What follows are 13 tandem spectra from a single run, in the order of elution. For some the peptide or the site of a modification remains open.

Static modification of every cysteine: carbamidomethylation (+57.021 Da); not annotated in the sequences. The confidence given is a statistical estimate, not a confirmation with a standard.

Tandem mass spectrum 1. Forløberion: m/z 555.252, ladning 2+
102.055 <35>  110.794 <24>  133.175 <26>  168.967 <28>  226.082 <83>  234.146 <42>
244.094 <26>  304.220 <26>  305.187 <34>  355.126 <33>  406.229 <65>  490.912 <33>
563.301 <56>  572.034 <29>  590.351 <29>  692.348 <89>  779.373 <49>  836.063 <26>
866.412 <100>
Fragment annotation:
- 234.146: y_2
- 305.187: y_3
- 406.229: y_4
- 692.348: y_6
- 779.373: y_7
- 866.412: y_8
- 244.094: b_2
- 226.082: b_2-18
- 102.055: a_1
Proposed peptide: ENSSE(me)E(me)TASK - 90%
PTMs: methylation on E5 and methylation on E6
Calculated mass: 1108.4884 Da
Explained intensity: 63%
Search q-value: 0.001

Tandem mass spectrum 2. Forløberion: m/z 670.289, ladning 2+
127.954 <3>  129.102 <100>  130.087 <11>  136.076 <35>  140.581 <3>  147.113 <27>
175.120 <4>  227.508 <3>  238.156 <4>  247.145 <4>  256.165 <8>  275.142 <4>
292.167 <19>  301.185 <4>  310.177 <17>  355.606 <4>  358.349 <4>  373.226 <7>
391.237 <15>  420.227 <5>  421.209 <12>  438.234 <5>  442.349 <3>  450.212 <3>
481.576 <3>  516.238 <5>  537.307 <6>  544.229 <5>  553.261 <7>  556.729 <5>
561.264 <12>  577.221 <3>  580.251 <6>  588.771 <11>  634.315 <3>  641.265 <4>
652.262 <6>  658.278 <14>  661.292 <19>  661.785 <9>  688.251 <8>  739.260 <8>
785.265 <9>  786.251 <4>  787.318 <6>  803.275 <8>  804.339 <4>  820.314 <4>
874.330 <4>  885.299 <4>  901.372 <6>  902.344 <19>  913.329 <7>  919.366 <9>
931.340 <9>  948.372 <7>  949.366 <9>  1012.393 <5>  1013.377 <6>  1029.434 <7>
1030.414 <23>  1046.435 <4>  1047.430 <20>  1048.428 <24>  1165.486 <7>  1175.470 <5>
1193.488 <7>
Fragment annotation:
- 147.113: y_1
- 310.177: y_2
- 438.234: y_3
- 553.261: y_4
- 949.366: y_7
- 1048.428: y_8
- 292.167: b_2
- 391.237: b_3
- 544.229: b_4
- 658.278: b_5
- 787.318: b_6
- 902.344: b_7
- 1030.414: b_8
- 1193.488: b_9
- 129.102: y_1-18
- 130.087: y_1-17
- 420.227: y_3-18
- 421.209: y_3-17
- 931.340: y_7-18
- 580.251: y_9-17^2+
- 275.142: b_2-17
- 373.226: b_3-18
- 1012.393: b_8-18
- 1013.377: b_8-17
- 1175.470: b_9-18
- 516.238: a_4
- 661.292: p-18^2+
- 661.785: p-17^2+
- 136.076: immonium Y
Proposed peptide: YKVENEDQYK with an aluminium ion in place of three protons (+23.958 Da); the site is not settled - 90%

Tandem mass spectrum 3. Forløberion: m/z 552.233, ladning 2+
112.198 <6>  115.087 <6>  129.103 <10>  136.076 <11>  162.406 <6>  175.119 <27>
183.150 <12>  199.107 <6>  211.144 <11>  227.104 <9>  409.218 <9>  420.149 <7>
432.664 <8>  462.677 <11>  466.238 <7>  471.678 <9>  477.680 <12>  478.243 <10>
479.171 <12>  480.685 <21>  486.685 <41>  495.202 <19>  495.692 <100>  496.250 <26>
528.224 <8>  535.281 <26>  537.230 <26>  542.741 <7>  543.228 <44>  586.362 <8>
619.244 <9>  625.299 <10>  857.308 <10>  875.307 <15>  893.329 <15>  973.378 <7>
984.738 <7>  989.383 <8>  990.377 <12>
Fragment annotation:
- 175.119: y_1
- 409.218: y_3
- 496.250: y_4
- 625.299: y_5
- 893.329: y_7
- 990.377: y_8
- 495.692: y_8^2+
- 211.144: b_2
- 479.171: b_4
- 478.243: y_4-18
- 875.307: y_7-18
- 486.685: y_8-18^2+
- 183.150: a_2
- 543.228: p-18^2+
- 136.076: immonium Y
Proposed peptide: LPEDESYAR with an aluminium ion in place of three protons (+23.958 Da); the site is not settled - 90%

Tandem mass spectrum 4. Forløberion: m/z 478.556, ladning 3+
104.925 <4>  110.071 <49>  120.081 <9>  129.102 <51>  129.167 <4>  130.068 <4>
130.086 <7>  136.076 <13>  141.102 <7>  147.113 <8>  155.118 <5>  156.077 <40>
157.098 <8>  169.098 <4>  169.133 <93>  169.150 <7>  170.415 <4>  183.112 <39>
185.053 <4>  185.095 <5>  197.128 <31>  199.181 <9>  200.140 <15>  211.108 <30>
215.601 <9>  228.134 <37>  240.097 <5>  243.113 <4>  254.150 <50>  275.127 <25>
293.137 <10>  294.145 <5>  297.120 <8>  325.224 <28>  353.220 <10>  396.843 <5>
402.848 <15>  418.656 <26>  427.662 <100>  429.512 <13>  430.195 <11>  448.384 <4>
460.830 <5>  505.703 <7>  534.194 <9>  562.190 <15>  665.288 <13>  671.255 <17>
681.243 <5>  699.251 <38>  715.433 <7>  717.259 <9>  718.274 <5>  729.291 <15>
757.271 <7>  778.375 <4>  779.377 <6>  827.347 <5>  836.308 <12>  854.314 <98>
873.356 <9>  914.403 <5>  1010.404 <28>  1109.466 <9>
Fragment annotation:
- 156.077: y_1
- 293.137: y_2
- 430.195: y_3
- 215.601: y_3^2+
- 757.271: y_6
- 854.314: y_7
- 427.662: y_7^2+
- 1010.404: y_9
- 505.703: y_9^2+
- 1109.466: y_10
- 402.848: y_11^3+
- 228.134: b_2
- 275.127: y_2-18
- 836.308: y_7-18
- 418.656: y_7-18^2+
- 211.108: b_2-17
- 200.140: a_2
- 129.102: VG-28 internal
- 157.098: VG internal
- 169.133: PV-28 internal
- 197.128: PV internal
- 254.150: PVG internal
- 294.145: VPN(-nh3) internal
- 353.220: PVGV internal
- 562.190: PN(-nh3)DDH internal
- 699.251: PN(-nh3)DDHH internal
- 110.071: immonium H
Proposed peptide: LNPVGVPN(-nh3)DDHHH - 70%; alternatively other - 30%

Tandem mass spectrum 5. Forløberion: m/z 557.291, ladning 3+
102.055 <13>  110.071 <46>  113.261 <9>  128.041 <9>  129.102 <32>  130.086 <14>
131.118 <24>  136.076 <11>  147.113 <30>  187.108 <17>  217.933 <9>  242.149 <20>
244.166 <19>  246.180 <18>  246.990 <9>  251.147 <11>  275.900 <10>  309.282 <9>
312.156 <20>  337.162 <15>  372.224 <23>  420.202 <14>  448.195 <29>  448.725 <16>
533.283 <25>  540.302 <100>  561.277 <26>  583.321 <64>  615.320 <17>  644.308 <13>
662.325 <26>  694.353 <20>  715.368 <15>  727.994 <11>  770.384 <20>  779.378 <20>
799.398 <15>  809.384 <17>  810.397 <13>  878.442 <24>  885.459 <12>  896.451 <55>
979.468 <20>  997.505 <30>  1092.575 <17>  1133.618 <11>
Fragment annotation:
- 147.113: y_1
- 244.166: y_2
- 372.224: y_4
- 583.321: y_6
- 799.398: y_8
- 896.451: y_9
- 448.725: y_9^2+
- 1092.575: y_11
- 615.320: y_12^2+
- 242.149: b_2
- 129.102: y_1-18
- 130.086: y_1-17
- 694.353: y_7-18
- 878.442: y_9-18
- 770.384: y_15-17^2+
- 561.277: b_5-17
- 337.162: AQH internal
- 102.055: immonium E
- 110.071: immonium H
Proposed peptide: LQAQHLT(-h2o)PSEPNAGPK - 80%; alternatively other - 20%

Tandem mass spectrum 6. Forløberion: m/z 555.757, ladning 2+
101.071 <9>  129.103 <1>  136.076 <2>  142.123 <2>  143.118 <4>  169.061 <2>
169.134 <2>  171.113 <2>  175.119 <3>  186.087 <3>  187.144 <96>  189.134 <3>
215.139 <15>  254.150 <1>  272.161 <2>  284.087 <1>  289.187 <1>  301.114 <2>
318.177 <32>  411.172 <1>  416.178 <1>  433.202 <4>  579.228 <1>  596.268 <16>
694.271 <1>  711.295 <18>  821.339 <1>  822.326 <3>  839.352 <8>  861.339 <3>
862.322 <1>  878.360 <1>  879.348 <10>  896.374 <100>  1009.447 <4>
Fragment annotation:
- 175.119: y_1
- 318.177: y_2
- 433.202: y_3
- 596.268: y_4
- 711.295: y_5
- 839.352: y_6
- 896.374: y_7
- 215.139: b_2
- 272.161: b_3
- 416.178: y_3-17
- 694.271: y_5-17
- 821.339: y_6-18
- 822.326: y_6-17
- 411.172: y_6-18^2+
- 878.360: y_7-18
- 879.348: y_7-17
- 254.150: b_3-18
- 187.144: a_2
- 143.118: LG-28 internal
- 171.113: LG internal
- 186.087: GQ internal
- 301.114: GQD internal
- 101.071: immonium Q
- 136.076: immonium Y
Proposed peptide: TLGQDYDE(me)R - 85%; alternatively TLGQDYDER(me) - 5%
PTMs: methylation on E8
Calculated mass: 1109.4989 Da
Explained intensity: 94%
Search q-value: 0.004

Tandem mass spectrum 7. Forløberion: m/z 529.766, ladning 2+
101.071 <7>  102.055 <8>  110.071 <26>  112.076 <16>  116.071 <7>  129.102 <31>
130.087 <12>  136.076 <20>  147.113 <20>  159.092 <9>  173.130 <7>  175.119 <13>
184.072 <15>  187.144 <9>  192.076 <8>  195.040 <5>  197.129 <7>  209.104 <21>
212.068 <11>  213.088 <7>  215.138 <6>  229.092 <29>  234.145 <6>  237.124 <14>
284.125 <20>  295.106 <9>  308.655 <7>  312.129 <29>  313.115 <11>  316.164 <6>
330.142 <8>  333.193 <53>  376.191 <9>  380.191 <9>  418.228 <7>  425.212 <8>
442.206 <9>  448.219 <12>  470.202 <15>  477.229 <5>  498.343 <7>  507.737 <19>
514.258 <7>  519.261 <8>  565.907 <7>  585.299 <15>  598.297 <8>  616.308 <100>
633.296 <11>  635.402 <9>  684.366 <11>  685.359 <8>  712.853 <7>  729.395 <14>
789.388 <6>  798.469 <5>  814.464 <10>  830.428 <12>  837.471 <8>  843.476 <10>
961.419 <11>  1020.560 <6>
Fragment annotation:
- 147.113: y_1
- 333.193: y_2
- 448.219: y_3
- 519.261: y_4
- 616.308: y_5
- 308.655: y_5^2+
- 729.395: y_6
- 229.092: b_2
- 330.142: b_3
- 129.102: y_1-18
- 130.087: y_1-17
- 316.164: y_2-17
- 212.068: b_2-17
- 312.129: b_3-18
- 313.115: b_3-17
- 425.212: b_4-18
- 187.144: TI-28 internal
- 197.129: TI-18 internal
- 215.138: TI internal
- 284.125: PAN(deam) internal
- 470.202: PAN(deam)W internal
- 159.092: immonium W
Proposed peptide: NNTIPAN(deam)WK - 99%
PTMs: deamidation on N7
Calculated mass: 1057.5193 Da
Explained intensity: 51%
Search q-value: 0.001

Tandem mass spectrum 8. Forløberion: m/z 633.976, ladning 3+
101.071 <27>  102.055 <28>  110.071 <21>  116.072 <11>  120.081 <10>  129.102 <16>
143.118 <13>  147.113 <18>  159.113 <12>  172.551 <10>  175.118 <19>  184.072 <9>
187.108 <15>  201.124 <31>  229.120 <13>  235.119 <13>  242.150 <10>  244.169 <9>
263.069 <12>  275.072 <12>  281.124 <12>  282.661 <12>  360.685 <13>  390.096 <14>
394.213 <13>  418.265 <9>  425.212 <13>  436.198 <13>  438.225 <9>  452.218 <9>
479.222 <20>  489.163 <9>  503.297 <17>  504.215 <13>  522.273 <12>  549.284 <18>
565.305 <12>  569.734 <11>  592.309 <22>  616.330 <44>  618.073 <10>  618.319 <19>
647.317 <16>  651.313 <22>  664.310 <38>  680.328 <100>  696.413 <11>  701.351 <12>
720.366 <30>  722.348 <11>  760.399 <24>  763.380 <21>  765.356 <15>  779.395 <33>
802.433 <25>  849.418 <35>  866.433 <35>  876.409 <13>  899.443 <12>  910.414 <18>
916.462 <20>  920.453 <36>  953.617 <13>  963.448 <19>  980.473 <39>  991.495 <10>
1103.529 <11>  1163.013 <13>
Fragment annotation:
- 147.113: y_1
- 418.265: y_4
- 565.305: y_5
- 680.328: y_6
- 779.395: y_7
- 866.433: y_8
- 980.473: y_9
- 479.222: b_4
- 592.309: b_5
- 720.366: b_6
- 360.685: b_6^2+
- 849.418: b_7
- 425.212: b_7^2+
- 920.453: b_8
- 129.102: y_1-18
- 201.124: y_4-17^2+
- 616.330: y_6-64
- 802.433: y_8-64
- 963.448: y_9-17
- 452.218: b_8-17^2+
- 1103.529: b_10-18
- 101.071: immonium Q
- 102.055: immonium E
- 110.071: immonium H
Proposed peptide: TPHE(me)IQEANSVDM(ox)SALK - 85%; alternatively other - 15%
PTMs: methylation on E4 and oxidation on M13
Calculated mass: 1898.9044 Da
Explained intensity: 51%
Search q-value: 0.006

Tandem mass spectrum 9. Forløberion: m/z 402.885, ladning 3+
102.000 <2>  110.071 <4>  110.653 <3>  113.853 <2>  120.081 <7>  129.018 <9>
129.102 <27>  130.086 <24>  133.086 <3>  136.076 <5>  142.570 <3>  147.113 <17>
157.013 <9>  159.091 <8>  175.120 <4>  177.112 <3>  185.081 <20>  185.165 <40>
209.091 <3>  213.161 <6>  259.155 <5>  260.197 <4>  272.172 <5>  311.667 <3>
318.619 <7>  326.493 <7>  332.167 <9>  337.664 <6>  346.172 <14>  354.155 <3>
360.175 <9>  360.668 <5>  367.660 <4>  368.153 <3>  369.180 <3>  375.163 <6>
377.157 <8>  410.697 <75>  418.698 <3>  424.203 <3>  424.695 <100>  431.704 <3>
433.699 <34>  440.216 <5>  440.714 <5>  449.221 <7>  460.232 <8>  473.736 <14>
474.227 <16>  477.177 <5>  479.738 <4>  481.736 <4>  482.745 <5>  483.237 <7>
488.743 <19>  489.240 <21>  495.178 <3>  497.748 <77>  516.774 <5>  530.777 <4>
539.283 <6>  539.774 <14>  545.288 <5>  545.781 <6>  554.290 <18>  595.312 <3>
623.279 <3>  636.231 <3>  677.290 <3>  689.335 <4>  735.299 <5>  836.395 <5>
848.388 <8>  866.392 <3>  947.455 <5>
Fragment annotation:
- 147.113: y_1
- 260.197: y_2
- 449.221: y_8^2+
- 497.748: y_9^2+
- 332.167: y_9^3+
- 554.290: y_10^2+
- 213.161: b_2
- 848.388: b_8
- 947.455: b_9
- 129.102: y_1-18
- 130.086: y_1-17
- 440.216: y_8-18^2+
- 488.743: y_9-18^2+
- 489.240: y_9-17^2+
- 545.288: y_10-18^2+
- 545.781: y_10-17^2+
- 185.165: a_2
- 636.231: PSIGNE(ca) internal
- 440.714: y_8-18^2+ iso1
Proposed peptide: VLPSIGNEVLK, carrying a calcium ion in place of two protons (+37.947 Da) at an undetermined site - 90%

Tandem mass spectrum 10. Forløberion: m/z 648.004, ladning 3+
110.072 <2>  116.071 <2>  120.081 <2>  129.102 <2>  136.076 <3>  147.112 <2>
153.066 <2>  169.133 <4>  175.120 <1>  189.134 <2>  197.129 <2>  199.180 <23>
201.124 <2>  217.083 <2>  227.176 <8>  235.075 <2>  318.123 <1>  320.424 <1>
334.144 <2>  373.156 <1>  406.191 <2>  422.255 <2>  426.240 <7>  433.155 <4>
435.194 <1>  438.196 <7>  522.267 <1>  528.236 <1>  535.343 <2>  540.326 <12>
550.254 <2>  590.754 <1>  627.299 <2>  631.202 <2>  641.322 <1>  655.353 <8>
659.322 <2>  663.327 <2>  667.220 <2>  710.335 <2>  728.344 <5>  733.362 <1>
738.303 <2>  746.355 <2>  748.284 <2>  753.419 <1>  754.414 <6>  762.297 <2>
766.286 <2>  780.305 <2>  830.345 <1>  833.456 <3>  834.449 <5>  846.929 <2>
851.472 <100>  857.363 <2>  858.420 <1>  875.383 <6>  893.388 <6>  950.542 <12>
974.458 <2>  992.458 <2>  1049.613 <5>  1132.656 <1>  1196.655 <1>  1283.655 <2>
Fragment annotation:
- 189.134: y_1
- 540.326: y_4
- 655.353: y_5
- 754.414: y_6
- 851.472: y_7
- 426.240: y_7^2+
- 950.542: y_8
- 1049.613: y_9
- 1196.655: y_10
- 1283.655: y_11
- 858.420: y_15^2+
- 227.176: b_2
- 659.322: b_6
- 746.355: b_7
- 893.388: b_8
- 992.458: b_9
- 422.255: y_3-17
- 833.456: y_7-18
- 834.449: y_7-17
- 641.322: b_6-18
- 728.344: b_7-18
- 875.383: b_8-18
- 974.458: b_9-18
- 199.180: a_2
- 169.133: VP-28 internal
- 197.129: VP internal
- 217.083: DT internal
- 235.075: SM(ox) internal
- 334.144: SM(ox)V internal
- 433.155: DTDT internal
- 435.194: TSM(ox)V internal
- 110.072: immonium H
Proposed peptide: LLDTDTSM(ox)VVPVDTHIR(me) - 80%; alternatively LLDTDTSM(ox)VVPVD(me)THIR - 5%; alternatively other - 15%

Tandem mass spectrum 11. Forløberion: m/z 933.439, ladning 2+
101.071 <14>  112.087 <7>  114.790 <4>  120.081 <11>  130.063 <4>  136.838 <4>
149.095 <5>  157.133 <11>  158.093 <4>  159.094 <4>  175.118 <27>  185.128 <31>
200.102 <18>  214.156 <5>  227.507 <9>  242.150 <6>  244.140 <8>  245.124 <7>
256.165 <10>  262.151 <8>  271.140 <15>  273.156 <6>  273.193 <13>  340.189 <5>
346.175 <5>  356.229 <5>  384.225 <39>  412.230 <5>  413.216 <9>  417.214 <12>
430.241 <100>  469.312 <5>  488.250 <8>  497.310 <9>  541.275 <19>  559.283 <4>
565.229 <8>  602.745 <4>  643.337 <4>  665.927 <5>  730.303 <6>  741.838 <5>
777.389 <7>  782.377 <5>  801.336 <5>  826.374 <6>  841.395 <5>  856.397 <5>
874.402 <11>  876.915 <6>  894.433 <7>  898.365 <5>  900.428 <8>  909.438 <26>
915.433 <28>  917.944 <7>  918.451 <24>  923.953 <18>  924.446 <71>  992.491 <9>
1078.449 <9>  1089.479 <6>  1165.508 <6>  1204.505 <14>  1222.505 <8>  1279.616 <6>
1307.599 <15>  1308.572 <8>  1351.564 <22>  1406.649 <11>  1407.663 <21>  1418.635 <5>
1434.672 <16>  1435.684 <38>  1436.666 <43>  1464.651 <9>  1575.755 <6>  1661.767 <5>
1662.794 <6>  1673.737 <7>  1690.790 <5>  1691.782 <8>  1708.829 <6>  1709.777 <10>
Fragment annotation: none made
Proposed peptide: unidentified

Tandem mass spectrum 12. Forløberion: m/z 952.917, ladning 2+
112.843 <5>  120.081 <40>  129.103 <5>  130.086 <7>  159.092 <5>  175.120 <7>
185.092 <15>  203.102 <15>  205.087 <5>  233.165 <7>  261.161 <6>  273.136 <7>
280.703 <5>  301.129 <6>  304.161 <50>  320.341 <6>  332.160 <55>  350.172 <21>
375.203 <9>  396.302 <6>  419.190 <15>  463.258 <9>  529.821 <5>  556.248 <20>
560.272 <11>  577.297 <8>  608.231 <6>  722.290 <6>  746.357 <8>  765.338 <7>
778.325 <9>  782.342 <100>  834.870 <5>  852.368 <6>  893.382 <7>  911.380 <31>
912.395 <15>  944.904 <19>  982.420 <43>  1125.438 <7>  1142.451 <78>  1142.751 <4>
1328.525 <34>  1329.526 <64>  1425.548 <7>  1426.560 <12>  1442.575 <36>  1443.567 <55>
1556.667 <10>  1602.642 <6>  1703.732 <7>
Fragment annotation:
- 175.120: y_1
- 304.161: y_2
- 419.190: y_3
- 556.248: y_4
- 782.342: y_6
- 911.380: y_7
- 982.420: y_8
- 1142.451: y_9
- 1328.525: y_10
- 1442.575: y_11
- 778.325: y_12^2+
- 203.102: b_2
- 350.172: b_3
- 463.258: b_4
- 577.297: b_5
- 893.382: y_7-18
- 1125.438: y_9-17
- 1425.548: y_11-17
- 185.092: b_2-18
- 332.160: b_3-18
- 560.272: b_5-17
- 746.357: b_6-17
- 233.165: FL-28 internal
- 261.161: FL internal
- 273.136: NW-28 internal
- 301.129: NW internal
- 375.203: FLN internal
- 608.231: PEHDE internal
- 120.081: immonium F
- 159.092: immonium W
- 1426.560: y_11-17 iso1
- 1443.567: y_11 iso1
Proposed peptide: TTFLNWCAEPEHDER - 99%
PTMs: only the fixed ones
Calculated mass: 1903.8159 Da
Explained intensity: 79%
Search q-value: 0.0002
Peptide ends: one end was not made by the enzyme

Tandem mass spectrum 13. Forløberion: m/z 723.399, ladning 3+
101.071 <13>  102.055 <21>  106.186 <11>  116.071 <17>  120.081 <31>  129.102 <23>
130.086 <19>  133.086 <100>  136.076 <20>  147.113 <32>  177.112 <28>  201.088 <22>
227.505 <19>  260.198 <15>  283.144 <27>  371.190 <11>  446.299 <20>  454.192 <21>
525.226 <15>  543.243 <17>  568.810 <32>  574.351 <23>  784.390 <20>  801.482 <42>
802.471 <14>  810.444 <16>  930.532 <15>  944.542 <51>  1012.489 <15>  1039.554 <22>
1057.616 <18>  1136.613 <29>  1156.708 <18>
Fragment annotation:
- 147.113: y_1
- 260.198: y_2
- 446.299: y_4
- 574.351: y_5
- 801.482: y_7
- 944.542: y_8
- 1057.616: y_9
- 1156.708: y_10
- 201.088: b_2
- 543.243: b_6
- 784.390: b_8
- 1012.489: b_10
- 129.102: y_1-18
- 130.086: y_1-17
- 454.192: b_5-18
- 525.226: b_6-18
- 102.055: a_1
- 101.071: immonium Q
Proposed peptide: EAAEAAIQVEVLE(me)NLQSVLK - 90%
PTMs: methylation on E13
Calculated mass: 2167.1736 Da
Explained intensity: 51%
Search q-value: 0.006

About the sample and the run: Source species: Saccharomyces cerevisiae. Conditions of this sample: material: mitochondria. Proteins were subjected to digestion with trypsin. Measured on Orbitrap Exploris 480.